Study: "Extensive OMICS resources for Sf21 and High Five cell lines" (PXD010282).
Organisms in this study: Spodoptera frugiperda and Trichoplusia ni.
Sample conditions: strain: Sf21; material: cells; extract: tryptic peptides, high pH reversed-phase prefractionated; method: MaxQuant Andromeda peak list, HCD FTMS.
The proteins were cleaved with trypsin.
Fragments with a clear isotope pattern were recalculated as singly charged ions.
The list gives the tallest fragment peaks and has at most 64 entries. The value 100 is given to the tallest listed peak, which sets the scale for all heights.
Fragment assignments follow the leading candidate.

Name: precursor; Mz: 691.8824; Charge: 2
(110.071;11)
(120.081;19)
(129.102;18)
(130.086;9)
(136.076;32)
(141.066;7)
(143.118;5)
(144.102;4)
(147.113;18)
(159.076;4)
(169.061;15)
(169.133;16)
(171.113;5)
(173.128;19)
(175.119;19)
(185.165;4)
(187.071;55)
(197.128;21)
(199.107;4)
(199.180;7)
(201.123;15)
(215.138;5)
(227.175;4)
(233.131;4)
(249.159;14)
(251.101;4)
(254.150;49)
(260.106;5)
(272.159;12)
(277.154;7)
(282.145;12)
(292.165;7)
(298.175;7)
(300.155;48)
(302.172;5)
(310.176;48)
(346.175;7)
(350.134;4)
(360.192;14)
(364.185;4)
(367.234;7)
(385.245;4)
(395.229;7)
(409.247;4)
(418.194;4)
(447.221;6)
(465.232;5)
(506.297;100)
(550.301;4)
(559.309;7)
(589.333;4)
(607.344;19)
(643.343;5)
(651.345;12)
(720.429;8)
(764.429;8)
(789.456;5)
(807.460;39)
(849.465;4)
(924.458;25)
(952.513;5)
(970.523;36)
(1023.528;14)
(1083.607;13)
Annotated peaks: 506.297 is y4, 187.071 is b2, 310.176 is y2, 300.155 is b3, 807.460 is y7, 970.523 is y8, 136.076 is Imm-Y, 197.128 is internal PV, 173.128 is internal SL-CO, 607.344 is y5, 129.102 is y1-H2O, 147.113 is y1, 169.133 is internal PV-CO, 201.123 is internal SL, 169.061 is b2-H2O, 249.159 is internal LY-CO, 360.192 is internal PVY, 1083.607 is y9, 282.145 is b3-H2O, 272.159 is a3, 130.086 is y1-NH3, 720.429 is y6, 199.180 is internal IL-CO, 298.175 is internal TPV, 292.165 is y2-H2O, 277.154 is internal LY, 395.229 is b4-H2O, 346.175 is internal LYS-H2O, 302.172 is internal SLT, 465.232 is internal YSLT, 789.456 is y7-H2O, 215.138 is internal LT, 143.118 is internal GI-CO, 171.113 is internal GI, 952.513 is y8-H2O, 251.101 is internal YS, 589.333 is y5-H2O, 364.185 is internal LYS, 199.107 is internal TP, 227.175 is internal IL, 409.247 is y3, 159.076 is a2
First choice: EGILYSLTPVYK
Reliability: 0.99
Modified residues: none | Error: +0.7 ppm | Intensity explained: 75% | Cleavages seen: 10 of 11 | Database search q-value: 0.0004 | Measured neutral mass: 1381.750 Da